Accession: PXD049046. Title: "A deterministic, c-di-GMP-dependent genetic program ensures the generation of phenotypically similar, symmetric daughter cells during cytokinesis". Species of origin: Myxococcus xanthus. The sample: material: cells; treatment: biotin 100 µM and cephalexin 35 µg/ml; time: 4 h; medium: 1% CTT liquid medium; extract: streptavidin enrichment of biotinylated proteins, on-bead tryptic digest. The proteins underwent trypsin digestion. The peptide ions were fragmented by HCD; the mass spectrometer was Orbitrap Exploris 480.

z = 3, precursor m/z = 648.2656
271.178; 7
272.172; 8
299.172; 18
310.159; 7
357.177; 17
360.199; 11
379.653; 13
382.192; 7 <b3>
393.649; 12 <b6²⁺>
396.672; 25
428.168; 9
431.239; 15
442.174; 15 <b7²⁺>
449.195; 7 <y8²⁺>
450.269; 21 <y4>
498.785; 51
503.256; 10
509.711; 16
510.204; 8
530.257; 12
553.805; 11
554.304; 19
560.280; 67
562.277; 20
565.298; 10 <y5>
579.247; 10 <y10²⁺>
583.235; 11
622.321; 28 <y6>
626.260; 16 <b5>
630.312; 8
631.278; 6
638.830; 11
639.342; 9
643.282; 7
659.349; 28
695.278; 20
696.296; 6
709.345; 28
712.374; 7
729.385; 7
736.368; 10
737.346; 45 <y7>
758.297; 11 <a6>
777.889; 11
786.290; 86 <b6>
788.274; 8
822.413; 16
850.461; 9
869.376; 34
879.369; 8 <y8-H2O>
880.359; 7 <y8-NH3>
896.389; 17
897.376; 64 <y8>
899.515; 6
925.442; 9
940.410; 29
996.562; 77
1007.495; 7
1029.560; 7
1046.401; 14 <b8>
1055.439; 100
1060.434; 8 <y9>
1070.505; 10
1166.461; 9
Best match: MLHEDC(+57.02)PYC(+57.02)DGN(+0.98)GFVK
Confidence: 99%
PTMs: carbamidomethylation on C6, carbamidomethylation on C9 and deamidation on N12
Formula: C82H119N21O28S3
Monoisotopic mass: 1941.7696 Da
Error: +2.8 ppm
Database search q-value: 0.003
Neutral mass: 1941.775 Da